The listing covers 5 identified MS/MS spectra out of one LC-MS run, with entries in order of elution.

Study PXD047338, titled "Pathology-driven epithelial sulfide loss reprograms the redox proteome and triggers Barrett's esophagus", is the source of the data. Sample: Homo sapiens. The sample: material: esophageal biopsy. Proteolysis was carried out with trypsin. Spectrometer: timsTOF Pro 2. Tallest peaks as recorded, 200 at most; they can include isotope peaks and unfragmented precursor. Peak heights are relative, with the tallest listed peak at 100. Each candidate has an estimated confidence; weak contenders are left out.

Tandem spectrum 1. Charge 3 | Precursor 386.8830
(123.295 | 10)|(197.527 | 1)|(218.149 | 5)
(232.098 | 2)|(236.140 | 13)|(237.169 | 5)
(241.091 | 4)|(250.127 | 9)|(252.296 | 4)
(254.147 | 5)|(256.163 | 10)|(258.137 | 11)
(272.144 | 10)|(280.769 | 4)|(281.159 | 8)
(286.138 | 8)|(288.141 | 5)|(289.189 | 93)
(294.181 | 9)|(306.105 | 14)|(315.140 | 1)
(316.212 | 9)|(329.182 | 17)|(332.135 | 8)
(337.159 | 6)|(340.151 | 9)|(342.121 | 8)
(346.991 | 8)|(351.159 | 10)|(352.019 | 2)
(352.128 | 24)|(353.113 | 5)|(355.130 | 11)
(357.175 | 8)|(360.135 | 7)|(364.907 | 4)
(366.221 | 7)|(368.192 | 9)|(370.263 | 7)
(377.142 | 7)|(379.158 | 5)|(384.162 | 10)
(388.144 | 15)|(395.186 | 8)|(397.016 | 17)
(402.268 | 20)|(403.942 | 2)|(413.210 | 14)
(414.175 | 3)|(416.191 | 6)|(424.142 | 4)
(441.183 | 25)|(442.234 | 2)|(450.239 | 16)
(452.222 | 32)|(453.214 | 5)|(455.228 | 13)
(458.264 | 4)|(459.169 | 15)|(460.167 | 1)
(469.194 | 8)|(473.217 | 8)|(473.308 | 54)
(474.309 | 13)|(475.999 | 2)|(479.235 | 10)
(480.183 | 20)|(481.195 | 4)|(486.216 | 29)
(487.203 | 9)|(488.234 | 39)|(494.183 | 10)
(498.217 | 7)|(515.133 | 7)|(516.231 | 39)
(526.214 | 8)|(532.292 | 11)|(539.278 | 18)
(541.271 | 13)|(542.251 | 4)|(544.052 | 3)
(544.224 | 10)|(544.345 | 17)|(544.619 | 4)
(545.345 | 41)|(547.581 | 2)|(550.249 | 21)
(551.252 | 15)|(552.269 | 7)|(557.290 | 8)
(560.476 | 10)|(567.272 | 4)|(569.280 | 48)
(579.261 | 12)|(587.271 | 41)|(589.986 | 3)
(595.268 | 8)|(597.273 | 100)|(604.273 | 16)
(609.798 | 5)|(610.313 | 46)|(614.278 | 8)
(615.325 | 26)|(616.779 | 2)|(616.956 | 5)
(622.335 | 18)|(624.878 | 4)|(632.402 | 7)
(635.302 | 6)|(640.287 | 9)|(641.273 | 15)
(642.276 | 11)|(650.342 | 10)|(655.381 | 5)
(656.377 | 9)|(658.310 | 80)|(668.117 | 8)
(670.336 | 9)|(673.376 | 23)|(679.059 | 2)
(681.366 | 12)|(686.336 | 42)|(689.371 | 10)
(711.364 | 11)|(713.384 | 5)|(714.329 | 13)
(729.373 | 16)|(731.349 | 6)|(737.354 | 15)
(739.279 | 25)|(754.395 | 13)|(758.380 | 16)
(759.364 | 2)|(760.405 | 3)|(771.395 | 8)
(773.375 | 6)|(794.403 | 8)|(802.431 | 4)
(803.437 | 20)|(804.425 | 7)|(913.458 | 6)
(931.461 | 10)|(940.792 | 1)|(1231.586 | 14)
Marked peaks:
y2 218.149
y3 289.189
y4 402.268
y5 473.308
y6 544.345
y7 673.376
y8 802.431
y9 931.461
b6 686.336
y7-H2O 655.381
y9-H2O 913.458
y5 13C 474.309
Hits:
1) VKEEEAALAAK 0.99
Theoretical neutral mass: 1157.6292 Da
Stretches of unproven order: V1-K2, A10-K11

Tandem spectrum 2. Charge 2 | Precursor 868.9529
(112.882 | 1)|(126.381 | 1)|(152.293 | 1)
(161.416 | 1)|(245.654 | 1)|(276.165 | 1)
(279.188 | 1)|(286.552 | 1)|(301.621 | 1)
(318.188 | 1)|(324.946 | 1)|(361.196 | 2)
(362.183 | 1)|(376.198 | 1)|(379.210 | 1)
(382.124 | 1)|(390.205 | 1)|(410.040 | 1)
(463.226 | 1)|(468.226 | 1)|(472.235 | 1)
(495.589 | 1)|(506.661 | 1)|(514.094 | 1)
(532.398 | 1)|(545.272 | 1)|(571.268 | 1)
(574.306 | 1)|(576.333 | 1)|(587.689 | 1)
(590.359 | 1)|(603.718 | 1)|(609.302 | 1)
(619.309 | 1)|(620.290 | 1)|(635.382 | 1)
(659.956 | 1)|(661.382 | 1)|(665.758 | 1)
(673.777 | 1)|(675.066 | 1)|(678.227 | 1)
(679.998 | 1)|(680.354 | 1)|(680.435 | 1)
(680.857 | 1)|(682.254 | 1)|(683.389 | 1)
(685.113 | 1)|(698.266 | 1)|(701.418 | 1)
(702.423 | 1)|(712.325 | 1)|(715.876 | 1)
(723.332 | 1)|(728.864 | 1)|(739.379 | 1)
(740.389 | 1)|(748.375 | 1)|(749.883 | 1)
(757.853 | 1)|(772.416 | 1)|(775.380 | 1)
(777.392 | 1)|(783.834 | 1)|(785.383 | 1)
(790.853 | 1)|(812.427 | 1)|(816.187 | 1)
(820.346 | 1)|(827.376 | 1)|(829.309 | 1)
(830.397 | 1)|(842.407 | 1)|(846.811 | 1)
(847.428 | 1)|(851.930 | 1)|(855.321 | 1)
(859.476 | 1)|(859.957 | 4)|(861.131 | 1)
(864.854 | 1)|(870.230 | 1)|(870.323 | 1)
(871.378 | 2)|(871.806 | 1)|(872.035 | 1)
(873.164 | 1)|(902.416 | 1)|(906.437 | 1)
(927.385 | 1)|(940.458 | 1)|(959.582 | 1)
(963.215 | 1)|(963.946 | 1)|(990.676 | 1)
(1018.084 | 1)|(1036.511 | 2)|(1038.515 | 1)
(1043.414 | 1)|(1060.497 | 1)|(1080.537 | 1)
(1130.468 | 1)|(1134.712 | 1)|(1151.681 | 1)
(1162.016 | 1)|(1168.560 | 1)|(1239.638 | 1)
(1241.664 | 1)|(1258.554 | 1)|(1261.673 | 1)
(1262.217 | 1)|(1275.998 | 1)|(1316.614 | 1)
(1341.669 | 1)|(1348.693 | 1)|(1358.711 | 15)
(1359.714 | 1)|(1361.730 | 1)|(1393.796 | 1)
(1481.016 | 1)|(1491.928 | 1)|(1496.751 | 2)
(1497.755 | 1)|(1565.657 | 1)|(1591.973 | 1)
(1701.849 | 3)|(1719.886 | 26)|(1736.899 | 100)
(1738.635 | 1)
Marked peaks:
y3 390.205
y9 1036.511
y11 1261.673
y12 1358.711
b3 379.210
b6 701.418
y12-NH3 1341.669
y13-H2O 2+ 739.379
b3-H2O 361.196
b3-NH3 362.183
b13-H2O 2+ 715.876
precursor-H2O 2+ 859.957
y12 13C 1359.714
Hits:
1) QIHPPKPGVYTETNR 0.90
Theoretical neutral mass: 1735.9006 Da
Stretches of unproven order: Q1-H3, P5-K6, P7-E12, T13-R15

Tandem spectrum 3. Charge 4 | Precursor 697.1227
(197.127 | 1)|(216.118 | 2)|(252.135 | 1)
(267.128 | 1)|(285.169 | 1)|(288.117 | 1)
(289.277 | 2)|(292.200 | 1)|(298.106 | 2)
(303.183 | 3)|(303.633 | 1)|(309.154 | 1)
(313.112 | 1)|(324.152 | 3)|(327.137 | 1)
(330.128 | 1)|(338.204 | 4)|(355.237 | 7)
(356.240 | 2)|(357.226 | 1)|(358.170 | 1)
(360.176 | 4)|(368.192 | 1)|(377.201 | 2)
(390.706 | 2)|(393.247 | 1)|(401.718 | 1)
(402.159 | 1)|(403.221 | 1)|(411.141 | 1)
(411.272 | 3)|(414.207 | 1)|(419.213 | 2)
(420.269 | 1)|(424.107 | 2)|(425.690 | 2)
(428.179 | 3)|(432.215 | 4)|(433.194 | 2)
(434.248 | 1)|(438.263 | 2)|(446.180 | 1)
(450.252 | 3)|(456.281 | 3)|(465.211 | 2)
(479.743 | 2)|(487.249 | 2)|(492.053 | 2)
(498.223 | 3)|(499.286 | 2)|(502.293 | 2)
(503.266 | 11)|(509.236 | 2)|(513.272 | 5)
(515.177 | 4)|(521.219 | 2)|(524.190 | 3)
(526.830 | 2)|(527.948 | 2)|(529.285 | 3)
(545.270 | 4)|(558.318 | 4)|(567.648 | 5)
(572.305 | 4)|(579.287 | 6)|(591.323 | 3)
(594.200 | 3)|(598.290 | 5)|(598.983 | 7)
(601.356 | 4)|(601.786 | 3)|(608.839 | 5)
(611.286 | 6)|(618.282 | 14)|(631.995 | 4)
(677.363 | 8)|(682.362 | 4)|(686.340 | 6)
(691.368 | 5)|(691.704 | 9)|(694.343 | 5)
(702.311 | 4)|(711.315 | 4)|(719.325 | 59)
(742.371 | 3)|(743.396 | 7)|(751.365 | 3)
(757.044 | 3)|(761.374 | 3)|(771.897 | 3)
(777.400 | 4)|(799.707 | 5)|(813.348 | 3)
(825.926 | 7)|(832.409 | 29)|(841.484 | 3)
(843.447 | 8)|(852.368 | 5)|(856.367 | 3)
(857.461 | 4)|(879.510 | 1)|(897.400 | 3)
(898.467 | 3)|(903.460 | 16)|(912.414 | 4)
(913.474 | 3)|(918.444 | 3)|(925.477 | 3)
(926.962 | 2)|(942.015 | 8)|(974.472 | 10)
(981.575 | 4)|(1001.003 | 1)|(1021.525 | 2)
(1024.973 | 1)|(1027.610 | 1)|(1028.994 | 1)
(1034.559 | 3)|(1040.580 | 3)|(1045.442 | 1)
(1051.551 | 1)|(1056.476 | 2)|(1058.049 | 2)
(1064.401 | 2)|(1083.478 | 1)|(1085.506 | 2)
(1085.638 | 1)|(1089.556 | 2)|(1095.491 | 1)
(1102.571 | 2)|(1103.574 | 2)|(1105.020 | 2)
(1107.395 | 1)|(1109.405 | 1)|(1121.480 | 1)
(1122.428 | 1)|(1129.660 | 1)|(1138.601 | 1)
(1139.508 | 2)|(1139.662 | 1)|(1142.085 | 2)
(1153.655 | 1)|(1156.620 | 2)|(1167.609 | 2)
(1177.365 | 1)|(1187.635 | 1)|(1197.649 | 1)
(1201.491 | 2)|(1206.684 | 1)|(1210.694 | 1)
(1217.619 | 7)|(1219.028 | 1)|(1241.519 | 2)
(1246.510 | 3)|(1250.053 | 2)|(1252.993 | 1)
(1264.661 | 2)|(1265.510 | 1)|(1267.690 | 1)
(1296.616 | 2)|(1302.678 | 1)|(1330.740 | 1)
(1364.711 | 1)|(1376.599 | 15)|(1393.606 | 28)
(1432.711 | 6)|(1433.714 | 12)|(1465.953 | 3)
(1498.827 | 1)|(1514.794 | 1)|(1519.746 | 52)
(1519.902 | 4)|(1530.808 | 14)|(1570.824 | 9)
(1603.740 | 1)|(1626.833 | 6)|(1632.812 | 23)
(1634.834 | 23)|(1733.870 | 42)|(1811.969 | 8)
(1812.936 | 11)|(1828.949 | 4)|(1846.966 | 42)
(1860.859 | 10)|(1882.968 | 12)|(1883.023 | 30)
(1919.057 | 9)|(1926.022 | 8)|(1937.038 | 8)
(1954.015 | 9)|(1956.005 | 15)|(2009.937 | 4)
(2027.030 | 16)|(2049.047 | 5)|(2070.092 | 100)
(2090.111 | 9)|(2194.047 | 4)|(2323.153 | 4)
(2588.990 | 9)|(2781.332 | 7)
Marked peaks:
y2 303.183
y3 432.215
y4 503.266
y4 2+ 252.135
y5 618.282
y6 719.325
y6 2+ 360.176
y7 832.409
y8 903.460
y9 974.472
y10 1102.571
y12 1302.678
y20 3+ 743.396
b14 1570.824
b16 1811.969
b17 1883.023
b17 2+ 942.015
b18 1954.015
b21 2+ 1142.085
y2-H2O 285.169
y3-H2O 414.207
y6-NH3 702.311
y10-NH3 1085.506
y11-H2O 1197.649
y21-NH3 2+ 1156.620
b9-NH3 2+ 513.272
b14-NH3 2+ 777.400
b18-NH3 1937.038
y10 13C 1103.574
Hits:
1) LQSQTENLKKQNASLQAAITDAEQR 0.90
Theoretical neutral mass: 2784.4366 Da
Stretches of unproven order: L1-T5, E6-A13, Q24-R25
Probable second peptide in the scan: QLLTLSSELSQARDENKR [z=3] - b3 355.237, b4 456.281, y12 1432.711, y13 1519.746, y16 1846.966

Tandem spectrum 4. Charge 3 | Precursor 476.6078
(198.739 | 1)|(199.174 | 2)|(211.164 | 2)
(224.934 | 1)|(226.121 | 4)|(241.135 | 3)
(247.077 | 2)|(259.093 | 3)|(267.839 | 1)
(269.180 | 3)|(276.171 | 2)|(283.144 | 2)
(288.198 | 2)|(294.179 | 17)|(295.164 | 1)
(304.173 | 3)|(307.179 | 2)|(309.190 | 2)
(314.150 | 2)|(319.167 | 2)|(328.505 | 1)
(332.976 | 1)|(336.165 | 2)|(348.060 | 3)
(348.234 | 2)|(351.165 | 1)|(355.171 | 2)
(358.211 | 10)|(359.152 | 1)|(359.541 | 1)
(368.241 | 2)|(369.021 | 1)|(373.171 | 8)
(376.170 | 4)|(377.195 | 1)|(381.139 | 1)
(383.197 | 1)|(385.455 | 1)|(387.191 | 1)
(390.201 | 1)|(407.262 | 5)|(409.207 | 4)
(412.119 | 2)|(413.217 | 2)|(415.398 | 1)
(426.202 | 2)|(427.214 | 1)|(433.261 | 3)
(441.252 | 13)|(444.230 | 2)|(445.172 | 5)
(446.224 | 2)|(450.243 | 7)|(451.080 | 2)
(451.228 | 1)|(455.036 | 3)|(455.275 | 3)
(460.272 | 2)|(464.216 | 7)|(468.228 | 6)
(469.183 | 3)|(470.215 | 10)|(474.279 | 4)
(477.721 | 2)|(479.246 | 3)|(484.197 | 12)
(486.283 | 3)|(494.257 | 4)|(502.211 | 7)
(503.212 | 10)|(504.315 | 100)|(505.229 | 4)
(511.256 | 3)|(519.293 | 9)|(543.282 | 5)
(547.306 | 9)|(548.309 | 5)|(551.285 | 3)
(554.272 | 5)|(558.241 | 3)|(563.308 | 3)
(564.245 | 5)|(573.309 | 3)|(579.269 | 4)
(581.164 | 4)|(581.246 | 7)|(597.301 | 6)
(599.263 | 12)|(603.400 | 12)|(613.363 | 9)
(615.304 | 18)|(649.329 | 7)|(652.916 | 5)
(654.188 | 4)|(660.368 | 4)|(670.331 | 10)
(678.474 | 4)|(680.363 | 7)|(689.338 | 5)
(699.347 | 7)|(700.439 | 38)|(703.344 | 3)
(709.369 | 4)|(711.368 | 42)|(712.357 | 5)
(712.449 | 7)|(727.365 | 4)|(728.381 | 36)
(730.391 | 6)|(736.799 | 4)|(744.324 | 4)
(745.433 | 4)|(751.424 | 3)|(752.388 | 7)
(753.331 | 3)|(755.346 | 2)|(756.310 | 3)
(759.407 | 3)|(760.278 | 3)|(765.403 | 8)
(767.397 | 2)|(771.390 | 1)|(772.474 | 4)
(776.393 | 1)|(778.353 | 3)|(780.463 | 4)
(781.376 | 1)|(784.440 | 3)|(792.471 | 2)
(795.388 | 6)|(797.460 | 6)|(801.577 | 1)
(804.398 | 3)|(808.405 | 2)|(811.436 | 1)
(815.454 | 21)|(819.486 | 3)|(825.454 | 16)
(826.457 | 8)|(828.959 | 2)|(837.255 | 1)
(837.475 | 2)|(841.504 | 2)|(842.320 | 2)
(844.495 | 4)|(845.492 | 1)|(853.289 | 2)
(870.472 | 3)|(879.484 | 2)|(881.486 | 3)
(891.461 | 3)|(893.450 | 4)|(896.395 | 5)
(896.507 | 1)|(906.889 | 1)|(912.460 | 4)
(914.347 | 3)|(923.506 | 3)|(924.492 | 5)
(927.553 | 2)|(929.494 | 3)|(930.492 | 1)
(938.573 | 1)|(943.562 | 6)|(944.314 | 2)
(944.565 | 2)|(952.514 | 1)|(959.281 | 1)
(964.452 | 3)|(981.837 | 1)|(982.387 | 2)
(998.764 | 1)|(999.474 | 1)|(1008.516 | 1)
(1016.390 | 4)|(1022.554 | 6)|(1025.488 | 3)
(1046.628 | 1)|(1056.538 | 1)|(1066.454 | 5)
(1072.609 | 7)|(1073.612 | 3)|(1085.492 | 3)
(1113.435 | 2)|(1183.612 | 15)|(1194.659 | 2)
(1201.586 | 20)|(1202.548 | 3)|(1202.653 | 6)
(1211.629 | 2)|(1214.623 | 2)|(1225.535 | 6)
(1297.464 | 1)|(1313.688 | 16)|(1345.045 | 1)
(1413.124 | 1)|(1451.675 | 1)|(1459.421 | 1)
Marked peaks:
y2 294.179
y3 407.262
y4 504.315
y6 700.439
y7 815.454
y8 943.562
y9 1072.609
b5 613.363
b5 2+ 307.179
b6 728.381
b7 2+ 413.217
b8 924.492
y2-H2O 276.171
y7-H2O 797.460
y10-H2O 1183.612
b6-NH3 711.368
b7-NH3 808.405
a8 896.507
int(PLF) 358.211
int(EKD) 373.171
int(DPVP) 409.207
int(EEKD) 502.211
y8 13C 944.565
y9 13C 1073.612
Hits:
1) LLEEKDPVPLFK 0.99
Theoretical neutral mass: 1426.8072 Da
Stretches of unproven order: L1-E3, F11-K12

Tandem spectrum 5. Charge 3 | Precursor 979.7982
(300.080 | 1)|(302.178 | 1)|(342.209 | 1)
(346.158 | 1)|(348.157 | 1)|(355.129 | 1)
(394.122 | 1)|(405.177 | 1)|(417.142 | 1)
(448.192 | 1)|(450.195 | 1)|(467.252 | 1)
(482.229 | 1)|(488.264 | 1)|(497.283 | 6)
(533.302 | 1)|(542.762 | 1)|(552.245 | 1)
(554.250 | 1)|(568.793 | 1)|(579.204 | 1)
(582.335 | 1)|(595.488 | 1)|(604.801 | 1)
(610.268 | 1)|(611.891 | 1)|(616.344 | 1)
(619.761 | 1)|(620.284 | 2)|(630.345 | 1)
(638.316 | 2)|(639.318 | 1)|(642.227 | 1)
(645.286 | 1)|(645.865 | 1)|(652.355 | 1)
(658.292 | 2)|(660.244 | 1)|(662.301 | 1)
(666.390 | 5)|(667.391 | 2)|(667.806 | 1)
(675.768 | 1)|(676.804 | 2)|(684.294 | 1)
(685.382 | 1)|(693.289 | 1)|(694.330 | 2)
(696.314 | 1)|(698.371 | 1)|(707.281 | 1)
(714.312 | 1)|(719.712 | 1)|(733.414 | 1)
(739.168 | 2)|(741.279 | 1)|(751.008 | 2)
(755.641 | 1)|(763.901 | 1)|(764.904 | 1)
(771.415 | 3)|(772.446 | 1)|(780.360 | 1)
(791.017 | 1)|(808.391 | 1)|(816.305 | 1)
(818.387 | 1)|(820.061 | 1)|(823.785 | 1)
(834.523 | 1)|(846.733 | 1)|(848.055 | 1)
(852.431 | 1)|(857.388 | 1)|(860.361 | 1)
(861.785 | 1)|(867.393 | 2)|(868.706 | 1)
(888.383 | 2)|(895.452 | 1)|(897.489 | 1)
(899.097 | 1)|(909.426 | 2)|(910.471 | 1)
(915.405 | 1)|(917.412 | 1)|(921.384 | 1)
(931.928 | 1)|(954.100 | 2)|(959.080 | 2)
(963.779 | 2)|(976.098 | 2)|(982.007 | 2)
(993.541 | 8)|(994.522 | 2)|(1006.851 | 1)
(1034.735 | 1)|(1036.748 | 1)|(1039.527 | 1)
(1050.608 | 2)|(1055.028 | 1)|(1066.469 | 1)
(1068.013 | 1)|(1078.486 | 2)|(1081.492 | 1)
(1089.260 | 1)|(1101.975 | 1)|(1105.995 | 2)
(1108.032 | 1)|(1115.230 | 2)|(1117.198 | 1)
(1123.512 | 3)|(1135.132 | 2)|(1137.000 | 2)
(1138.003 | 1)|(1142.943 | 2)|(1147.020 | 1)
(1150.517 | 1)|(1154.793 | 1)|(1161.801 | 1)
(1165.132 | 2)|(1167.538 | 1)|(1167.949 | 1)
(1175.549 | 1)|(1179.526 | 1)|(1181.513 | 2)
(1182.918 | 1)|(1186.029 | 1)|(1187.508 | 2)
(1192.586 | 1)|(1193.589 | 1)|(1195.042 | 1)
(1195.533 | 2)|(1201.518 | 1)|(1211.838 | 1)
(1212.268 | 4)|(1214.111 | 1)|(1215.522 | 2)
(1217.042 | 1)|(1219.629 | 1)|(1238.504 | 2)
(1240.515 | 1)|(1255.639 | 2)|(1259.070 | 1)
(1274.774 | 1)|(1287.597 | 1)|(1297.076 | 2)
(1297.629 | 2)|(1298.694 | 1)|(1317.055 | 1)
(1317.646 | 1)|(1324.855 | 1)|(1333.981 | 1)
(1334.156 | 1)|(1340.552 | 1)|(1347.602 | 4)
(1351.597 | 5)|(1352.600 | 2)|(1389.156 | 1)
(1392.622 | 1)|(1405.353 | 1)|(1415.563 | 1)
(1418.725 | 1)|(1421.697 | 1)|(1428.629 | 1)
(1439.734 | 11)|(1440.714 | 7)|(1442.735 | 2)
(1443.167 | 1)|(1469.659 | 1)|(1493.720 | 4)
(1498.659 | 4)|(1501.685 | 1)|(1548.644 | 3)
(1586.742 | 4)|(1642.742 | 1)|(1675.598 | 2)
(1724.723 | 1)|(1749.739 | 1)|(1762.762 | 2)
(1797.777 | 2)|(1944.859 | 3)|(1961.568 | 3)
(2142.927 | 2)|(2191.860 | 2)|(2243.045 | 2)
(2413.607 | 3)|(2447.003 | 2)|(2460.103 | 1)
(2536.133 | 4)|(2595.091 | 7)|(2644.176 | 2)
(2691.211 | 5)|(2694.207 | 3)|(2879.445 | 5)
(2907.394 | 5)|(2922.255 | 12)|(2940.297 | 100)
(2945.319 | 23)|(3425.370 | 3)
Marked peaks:
y6 666.390
y9 993.541
y11 1255.639
y13 1439.734
b10 1123.512
b11 1238.504
b11 2+ 619.761
b12 1351.597
b13 1498.659
b16 1797.777
b17 1944.859
b19 2142.927
y9-H2O 2+ 488.264
y13-H2O 1421.697
y24-NH3 2691.211
b23-NH3 2536.133
y6 13C 667.391
b12 13C 1352.600
Hits:
1) KTSFDQDSDVDIFPSDFPTEPPSLPR 0.90
Theoretical neutral mass: 2936.3716 Da
Stretches of unproven order: K1-V10, P14-S15, P18-T19, P21-R26